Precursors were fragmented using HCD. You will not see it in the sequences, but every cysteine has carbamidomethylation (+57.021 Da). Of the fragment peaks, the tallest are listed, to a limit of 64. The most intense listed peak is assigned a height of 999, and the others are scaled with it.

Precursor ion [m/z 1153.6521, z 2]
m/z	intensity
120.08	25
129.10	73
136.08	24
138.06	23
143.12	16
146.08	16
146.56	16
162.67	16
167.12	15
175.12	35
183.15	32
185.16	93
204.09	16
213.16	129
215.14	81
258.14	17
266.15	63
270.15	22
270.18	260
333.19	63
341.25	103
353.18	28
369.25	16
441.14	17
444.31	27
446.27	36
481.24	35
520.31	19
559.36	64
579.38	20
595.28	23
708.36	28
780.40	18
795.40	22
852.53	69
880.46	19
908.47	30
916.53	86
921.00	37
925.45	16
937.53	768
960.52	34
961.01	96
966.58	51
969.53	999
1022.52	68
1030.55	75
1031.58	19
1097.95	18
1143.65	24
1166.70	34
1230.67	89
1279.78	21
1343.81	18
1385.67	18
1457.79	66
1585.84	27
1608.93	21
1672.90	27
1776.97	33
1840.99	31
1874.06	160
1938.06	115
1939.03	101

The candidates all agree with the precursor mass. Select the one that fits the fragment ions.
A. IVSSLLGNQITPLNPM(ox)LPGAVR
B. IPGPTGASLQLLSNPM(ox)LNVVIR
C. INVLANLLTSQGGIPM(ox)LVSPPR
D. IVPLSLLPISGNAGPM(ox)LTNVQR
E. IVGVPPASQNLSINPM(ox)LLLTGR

Candidate E, IVGVPPASQNLSINPM(ox)LLLTGR.

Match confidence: 0.99
Peak annotations: 175.12 (y1), 185.16 (a2), 213.16 (b2), 215.14 (int. LT), 266.15 (int. PPA), 270.18 (b3), 333.19 (y3), 341.25 (a4), 353.18 (int. PPAS), 369.25 (b4), 446.27 (y4), 481.24 (int. PPASQ), 559.36 (y5), 595.28 (int. PPASQN), 852.53 (y8-CH4SO), 916.53 (y8), 921.00 (y17 2+), 937.53 (y18-CH4SO 2+), 960.52 (y18-H2O 2+), 961.01 (y18-NH3 2+), 969.53 (y18 2+), 1030.55 (y9), 1143.65 (y10), 1230.67 (y11), 1279.78 (y12-CH4SO), 1457.79 (y13), 1585.84 (y14), 1672.90 (y15), 1840.99 (y17), 1938.06 (y18)